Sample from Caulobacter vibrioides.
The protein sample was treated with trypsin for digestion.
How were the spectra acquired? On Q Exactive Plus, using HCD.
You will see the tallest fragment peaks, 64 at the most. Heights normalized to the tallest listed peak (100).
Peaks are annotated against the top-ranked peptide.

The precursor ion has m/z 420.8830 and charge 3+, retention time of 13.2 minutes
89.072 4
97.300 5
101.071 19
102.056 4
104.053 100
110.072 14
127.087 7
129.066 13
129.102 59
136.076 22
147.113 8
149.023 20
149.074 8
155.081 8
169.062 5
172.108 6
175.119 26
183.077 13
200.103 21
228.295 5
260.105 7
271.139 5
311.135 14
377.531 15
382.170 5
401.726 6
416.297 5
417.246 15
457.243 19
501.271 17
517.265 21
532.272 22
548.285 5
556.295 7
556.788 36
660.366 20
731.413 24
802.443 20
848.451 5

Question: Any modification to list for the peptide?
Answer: None.

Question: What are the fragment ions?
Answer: 175.119 (y1+ +R), 417.246 (y3+ +LE), 532.272 (y4+ +D), 660.366 (y5+ +K), 802.443 (y7+ +AA), 401.726 (y7++), 501.271 (y9++ +AQ), 260.105 (b2+ +MQ), 457.243 (y8-NH3++), 556.295 (y10-H2O++), 556.788 (y10-NH3++), 172.108 (QA-CO internal), 200.103 (QA internal), 271.139 (AQA internal), 101.071 (immonium Q), 102.056 (immonium E), 104.053 (immonium M)

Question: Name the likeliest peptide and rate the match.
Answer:
1. MQAQAAKDLER [firm]